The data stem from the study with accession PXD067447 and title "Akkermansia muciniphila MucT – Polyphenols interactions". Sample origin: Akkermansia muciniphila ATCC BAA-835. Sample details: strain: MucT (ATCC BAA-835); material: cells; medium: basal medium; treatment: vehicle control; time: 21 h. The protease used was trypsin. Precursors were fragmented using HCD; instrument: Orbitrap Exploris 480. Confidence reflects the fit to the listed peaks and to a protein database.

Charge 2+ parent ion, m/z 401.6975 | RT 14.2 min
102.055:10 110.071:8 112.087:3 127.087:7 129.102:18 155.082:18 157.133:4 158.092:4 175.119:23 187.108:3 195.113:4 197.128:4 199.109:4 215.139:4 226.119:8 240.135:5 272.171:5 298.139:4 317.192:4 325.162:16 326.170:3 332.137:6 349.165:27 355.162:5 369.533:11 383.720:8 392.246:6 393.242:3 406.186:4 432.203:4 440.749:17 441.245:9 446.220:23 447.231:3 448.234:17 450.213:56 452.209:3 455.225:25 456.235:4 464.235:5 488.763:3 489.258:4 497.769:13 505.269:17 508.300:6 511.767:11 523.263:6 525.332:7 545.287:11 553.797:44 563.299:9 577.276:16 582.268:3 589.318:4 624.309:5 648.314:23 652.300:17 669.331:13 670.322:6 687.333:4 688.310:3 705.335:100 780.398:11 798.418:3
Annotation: 175.119 y1 | 317.192 y3 | 464.235 y4 | 563.299 y5 | 158.092 y1-NH3 | 446.220 y4-H2O | 112.087 immonium R-NH3
Candidates, best first:
* [Gln->pyro-Glu]-QQVM[Oxidation]AAR (90%)
PTMs: cyclisation to pyroglutamate on the N-terminus and oxidation on M4; Chemical formula: C32H55N11O11S; Intensity explained: 10%; Bond coverage: 4 of 6; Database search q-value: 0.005; Source protein: Glycosyl hydrolase family 98 putative carbohydrate-binding module domain-containing protein (Amuc_0026, B2UL84)